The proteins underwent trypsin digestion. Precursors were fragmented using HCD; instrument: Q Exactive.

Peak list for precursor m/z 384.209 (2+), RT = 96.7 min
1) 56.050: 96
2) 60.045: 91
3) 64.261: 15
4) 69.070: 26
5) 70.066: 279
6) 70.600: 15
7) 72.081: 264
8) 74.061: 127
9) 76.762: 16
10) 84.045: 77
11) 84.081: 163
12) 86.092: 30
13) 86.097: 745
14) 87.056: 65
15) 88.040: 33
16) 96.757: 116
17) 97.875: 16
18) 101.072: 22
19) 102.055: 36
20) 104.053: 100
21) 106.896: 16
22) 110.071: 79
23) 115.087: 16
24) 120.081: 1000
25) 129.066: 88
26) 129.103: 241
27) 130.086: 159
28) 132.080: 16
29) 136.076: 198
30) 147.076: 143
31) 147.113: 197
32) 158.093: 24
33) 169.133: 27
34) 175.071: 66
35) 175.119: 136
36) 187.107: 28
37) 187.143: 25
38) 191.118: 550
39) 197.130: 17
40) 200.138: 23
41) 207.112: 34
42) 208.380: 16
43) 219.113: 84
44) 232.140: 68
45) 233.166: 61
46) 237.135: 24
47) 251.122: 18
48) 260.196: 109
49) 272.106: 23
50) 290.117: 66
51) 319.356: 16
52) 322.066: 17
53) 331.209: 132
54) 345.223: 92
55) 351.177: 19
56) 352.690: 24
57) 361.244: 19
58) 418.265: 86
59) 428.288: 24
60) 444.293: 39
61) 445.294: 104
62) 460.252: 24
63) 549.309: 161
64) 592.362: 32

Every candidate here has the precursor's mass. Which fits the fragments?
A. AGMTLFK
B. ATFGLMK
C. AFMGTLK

Choice C, AFMGTLK. The counts of b and y ions that match are 2 for A, 1 for B and 6 for C.

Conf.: confident
Annotated peaks: [(74.061, "T immonium"), (84.081, "K-17 immonium"), (86.097, "L/I immonium"), (104.053, "M immonium"), (120.081, "F immonium"), (129.103, "y1-18"), (130.086, "y1-17"), (147.113, "y1"), (191.118, "a2"), (219.113, "b2"), (260.196, "y2"), (272.106, "int(MGT-18)"), (290.117, "int(MGT)"), (361.244, "y3"), (418.265, "y4"), (549.309, "y5")]